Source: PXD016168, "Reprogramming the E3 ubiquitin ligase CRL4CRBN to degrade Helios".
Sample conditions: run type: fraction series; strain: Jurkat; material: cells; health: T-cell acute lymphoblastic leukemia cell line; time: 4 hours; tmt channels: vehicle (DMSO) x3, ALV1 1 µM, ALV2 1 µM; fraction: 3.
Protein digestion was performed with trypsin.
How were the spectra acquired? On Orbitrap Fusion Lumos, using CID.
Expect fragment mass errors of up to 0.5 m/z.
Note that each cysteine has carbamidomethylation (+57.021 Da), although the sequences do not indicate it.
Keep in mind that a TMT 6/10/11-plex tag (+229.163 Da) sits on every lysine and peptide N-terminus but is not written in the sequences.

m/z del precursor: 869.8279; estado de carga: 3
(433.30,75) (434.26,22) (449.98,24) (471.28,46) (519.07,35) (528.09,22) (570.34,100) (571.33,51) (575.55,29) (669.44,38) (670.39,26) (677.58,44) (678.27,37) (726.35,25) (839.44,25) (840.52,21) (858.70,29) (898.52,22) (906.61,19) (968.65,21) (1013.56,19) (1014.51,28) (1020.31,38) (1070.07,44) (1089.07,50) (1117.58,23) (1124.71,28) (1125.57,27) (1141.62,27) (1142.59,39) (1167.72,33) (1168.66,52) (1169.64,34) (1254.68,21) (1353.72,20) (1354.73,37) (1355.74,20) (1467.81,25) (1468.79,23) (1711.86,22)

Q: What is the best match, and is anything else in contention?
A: LQPASLQSLWLQDTQVHGK 0.99

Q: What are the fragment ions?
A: 433.30 y2 | 570.34 y3 | 669.44 y4 | 898.52 y6 | 449.98 y6^2+ | 1013.56 y7 | 1141.62 y8 | 1254.68 y9 | 1020.31 y16^2+ | 471.28 b2 | 726.35 b5 | 839.44 b6 | 528.09 b8^2+ | 1167.72 b9 | 1353.72 b10 | 677.58 b10^2+ | 575.55 b9-H2O^2+ | 434.26 y2 13C

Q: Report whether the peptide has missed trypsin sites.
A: No.

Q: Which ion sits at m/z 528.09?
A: That's b8^2+ at m/z 528.09, in other words the first 8 residues (LQPASLQS), charge 2+.

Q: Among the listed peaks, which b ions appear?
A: b2, b5, b6, b8, b9 and b10.